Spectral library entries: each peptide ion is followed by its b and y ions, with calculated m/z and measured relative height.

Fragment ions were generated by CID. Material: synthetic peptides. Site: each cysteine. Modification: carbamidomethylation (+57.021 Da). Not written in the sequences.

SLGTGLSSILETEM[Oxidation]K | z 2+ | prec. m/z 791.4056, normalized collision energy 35
258.145 1 b3+
294.148 8 y2+
359.193 6 b4+
416.214 4 b5+
423.191 10 y3+
483.744 3 y8++
524.238 67 y4+
529.298 10 b6+
612.313 1 y11++
616.330 7 b7+
653.281 68 y5+
662.837 12 y12++
691.348 75 y13++
703.362 4 b8+
747.890 6 y14++
766.365 95 y6+
816.446 12 b9+
879.449 26 y7+
929.530 14 b10+
966.481 54 y8+
1053.513 100 y9+
1058.573 21 b11+
1159.620 7 b12+
1166.597 16 y10+
1223.619 36 y11+
1288.663 5 b13+
1324.667 4 y12+
1381.688 13 y13+
1435.698 5 b14+

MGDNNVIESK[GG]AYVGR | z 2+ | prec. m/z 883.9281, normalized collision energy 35
331.209 12 y3+
418.139 2 b4+
494.272 29 y4+
532.182 4 b5+
565.309 31 y5+
568.807 2 y9++
631.250 14 b6+
675.362 3 y11++
732.384 11 y12++
744.334 10 b7+
789.897 5 y13++
807.447 17 y6+
818.408 8 y14++
873.377 4 b8+
894.479 49 y7+
960.409 3 b9+
1023.522 73 y8+
1136.606 100 y9+
1202.547 10 b10+
1235.674 15 y10+
1273.584 12 b11+
1349.717 7 y11+
1436.647 10 b12+
1535.716 23 b13+
1592.737 2 b14+

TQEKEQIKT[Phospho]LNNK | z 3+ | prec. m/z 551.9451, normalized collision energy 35
230.114 6 b2+
244.645 1 y4++
261.156 1 y2+
359.156 2 b3+
375.199 4 y3+
399.199 3 y6++
429.222 9 b7++
455.742 1 y7++
487.251 3 b4+
488.283 4 y4+
493.269 3 b8++
519.771 100 y8++
584.292 1 y9++
616.294 2 b5+
648.340 4 y10++
669.297 2 y5+
697.340 5 b11++
712.861 10 y11++
744.352 2 b6+
754.361 2 b12++
797.392 1 y6+
857.436 4 b7+

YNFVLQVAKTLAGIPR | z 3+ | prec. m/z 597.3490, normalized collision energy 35
175.119 3 y1+
257.161 1 y5++
272.172 4 y2+
278.114 8 b2+
313.703 2 y6++
364.227 2 y7++
385.256 9 y3+
425.182 8 b3+
428.274 5 y8++
442.277 79 y4+
463.793 4 y9++
513.314 100 y5+
524.250 11 b4+
532.300 15 b9++
577.356 8 y11++
582.824 34 b10++
626.398 8 y6+
633.898 17 y12++
637.334 8 b5+
639.366 30 b11++
674.885 97 b12++
683.432 12 y13++
703.396 21 b13++
727.446 6 y7+
756.967 41 y14++
759.938 13 b14++
765.393 11 b6+
808.464 7 b15++
813.988 5 y15++
855.541 2 y8+
864.461 3 b7+
935.499 5 b8+
1063.594 3 b9+
1164.641 4 b10+

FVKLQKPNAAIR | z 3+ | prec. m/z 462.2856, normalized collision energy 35
175.119 11 y1+
215.642 8 y4++
247.144 8 b2+
272.664 2 y5++
288.203 5 y2+
321.190 13 y6++
359.240 10 y3+
372.742 5 b6++
375.239 34 b3+
385.238 15 y7++
421.268 5 b7++
430.277 16 y4+
449.267 5 y8++
478.290 4 b8++
488.323 11 b4+
505.809 41 y9++
513.808 11 b9++
544.320 7 y5+
549.327 5 b10++
569.856 100 y10++
605.869 16 b11++
616.382 6 b5+
619.391 9 y11++
641.373 28 y6+
744.477 5 b6+
769.468 5 y7+
897.526 2 y8+

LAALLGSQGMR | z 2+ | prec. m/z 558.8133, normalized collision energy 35
175.119 2 y1+
185.128 5 b2+
256.166 14 b3+
306.159 3 y2+
363.181 12 y3+
369.250 26 b4+
374.692 3 y7++
431.234 1 y8++
466.753 11 y9++
482.334 54 b5+
491.239 7 y4+
502.271 2 y10++
539.355 12 b6+
578.271 15 y5+
626.387 4 b7+
635.293 100 y6+
748.377 44 y7+
754.446 8 b8+
811.467 3 b9+
861.461 11 y8+
932.498 9 y9+
942.508 7 b10+

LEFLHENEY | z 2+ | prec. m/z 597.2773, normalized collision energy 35
182.081 22 y1+
243.134 40 b2+
311.124 4 y2+
390.202 11 b3+
425.167 3 y3+
442.219 5 b7++
476.214 7 y7++
503.286 4 b4+
506.740 88 b8++
540.735 2 y8++
554.209 4 y4+
640.345 12 b5+
691.268 17 y5+
769.388 9 b6+
804.352 10 y6+
883.431 27 b7+
951.421 70 y7+
1012.473 100 b8+
1080.463 4 y8+